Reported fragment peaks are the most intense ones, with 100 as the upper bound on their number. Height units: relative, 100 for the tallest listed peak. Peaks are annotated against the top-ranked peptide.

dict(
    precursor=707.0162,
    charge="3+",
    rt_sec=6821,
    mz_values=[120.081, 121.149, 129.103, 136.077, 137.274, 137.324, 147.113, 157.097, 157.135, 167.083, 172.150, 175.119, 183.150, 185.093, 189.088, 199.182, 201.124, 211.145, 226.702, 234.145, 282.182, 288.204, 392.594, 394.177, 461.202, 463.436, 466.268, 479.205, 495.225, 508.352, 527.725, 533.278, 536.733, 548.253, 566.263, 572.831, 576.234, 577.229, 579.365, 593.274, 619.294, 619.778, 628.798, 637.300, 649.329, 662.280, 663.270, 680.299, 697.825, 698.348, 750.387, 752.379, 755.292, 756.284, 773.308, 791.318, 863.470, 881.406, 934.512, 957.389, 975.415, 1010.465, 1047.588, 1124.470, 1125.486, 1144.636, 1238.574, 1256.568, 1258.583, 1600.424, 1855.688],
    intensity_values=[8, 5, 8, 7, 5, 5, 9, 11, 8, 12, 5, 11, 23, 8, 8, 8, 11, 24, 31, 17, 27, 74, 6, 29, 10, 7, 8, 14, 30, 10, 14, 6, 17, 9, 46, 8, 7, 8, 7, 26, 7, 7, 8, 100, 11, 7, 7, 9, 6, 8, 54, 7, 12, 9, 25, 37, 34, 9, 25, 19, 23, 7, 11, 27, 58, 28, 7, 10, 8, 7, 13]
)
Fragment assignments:
mz,ion
147.113,y1 +K
234.145,y2 +S
394.177,y3 +C[Carbamidomethyl]
495.225,y4 +T
566.263,y5 +A
637.300,y6 +A
750.387,y7 +L
863.470,y8 +L
934.512,y9 +A
1047.588,y10 +L
1144.636,y11 +P
572.831,y11^2+
189.088,b2 +TS
461.202,b5 +GSQ
576.234,b6 +D
663.270,b7 +S
791.318,b8 +Q
975.415,b10 +PS
1256.568,b13 +PLA
129.103,y1-H2O
548.253,y5-H2O
619.294,y6-H2O
773.308,b8-H2O
957.389,b10-H2O
1238.574,b13-H2O
157.097,internal PS-CO
167.083,internal PS-H2O
183.150,internal PL-CO
185.093,internal PS
211.145,internal PL
282.182,internal PLA
466.268,internal PSPLA
508.352,internal PLALL
Best match: TSGSQDSQPSPLALLAATC[Carbamidomethyl]SK - 0.99
Mods: carbamidomethylation on C19
Calculated monoisotopic mass: 2118.0263 Da
Explained intensity: 58%
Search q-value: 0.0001
From protein: Transcription factor Sp4 (SP4, Q02446)

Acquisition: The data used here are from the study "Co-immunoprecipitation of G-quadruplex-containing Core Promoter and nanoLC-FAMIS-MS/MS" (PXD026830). The sample material stems from Homo sapiens. Digestion was done with trypsin. Run on Orbitrap Exploris 480, fragmented with HCD.